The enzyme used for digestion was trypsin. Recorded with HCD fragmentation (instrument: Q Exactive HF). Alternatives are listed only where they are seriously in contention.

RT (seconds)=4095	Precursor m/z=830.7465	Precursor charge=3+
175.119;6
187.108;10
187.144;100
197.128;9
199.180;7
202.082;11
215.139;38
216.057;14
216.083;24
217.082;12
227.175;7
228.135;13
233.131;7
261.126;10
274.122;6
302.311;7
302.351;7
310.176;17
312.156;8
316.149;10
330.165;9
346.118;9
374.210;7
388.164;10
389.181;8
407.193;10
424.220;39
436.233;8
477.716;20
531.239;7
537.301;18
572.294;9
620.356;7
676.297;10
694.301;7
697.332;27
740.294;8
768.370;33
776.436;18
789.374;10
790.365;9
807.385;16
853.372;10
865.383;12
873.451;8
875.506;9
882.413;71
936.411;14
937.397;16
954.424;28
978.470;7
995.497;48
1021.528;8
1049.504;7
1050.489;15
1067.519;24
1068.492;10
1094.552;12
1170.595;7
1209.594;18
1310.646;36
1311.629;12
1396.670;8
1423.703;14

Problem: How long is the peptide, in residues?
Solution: Length: 21 residues.

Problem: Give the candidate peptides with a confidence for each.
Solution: TLNSDYLM[+15.9949]ILTDVLNAC[+57.0215]INYK 0.99

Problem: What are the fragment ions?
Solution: 187.144 -> a_2+ | 197.128 -> b_2-H2O+ | 199.180 -> internal IL-CO | 202.082 -> internal NS | 215.139 -> b_2+ | 217.082 -> internal TD | 227.175 -> internal IL | 228.135 -> internal LN | 233.131 -> internal LM[+15.9949]-CO | 261.126 -> internal LM[+15.9949] | 274.122 -> internal C[+57.0215]I | 310.176 -> y_2+ | 312.156 -> b_3-NH3+ | 316.149 -> internal TDV | 330.165 -> internal LTD | 346.118 -> internal NAC[+57.0215] | 374.210 -> internal LM[+15.9949]I | 388.164 -> internal C[+57.0215]IN | 407.193 -> y_3-NH3+ | 424.220 -> y_3+ | 531.239 -> b_5+ | 537.301 -> y_4+ | 676.297 -> b_6-H2O+ | 694.301 -> b_6+ | 697.332 -> y_5+ | 768.370 -> y_6+ | 789.374 -> b_7-H2O+ | 790.365 -> b_7-NH3+ | 807.385 -> b_7+ | 865.383 -> y_7-NH3+ | 882.413 -> y_7+ | 936.411 -> b_8-H2O+ | 937.397 -> b_8-NH3+ | 954.424 -> b_8+ | 978.470 -> y_8-NH3+ | 995.497 -> y_8+ | 1049.504 -> b_9-H2O+ | 1050.489 -> b_9-NH3+ | 1067.519 -> b_9+ | 1094.552 -> y_9+ | 1209.594 -> y_10+ | 1310.646 -> y_11+ | 1396.670 -> b_12+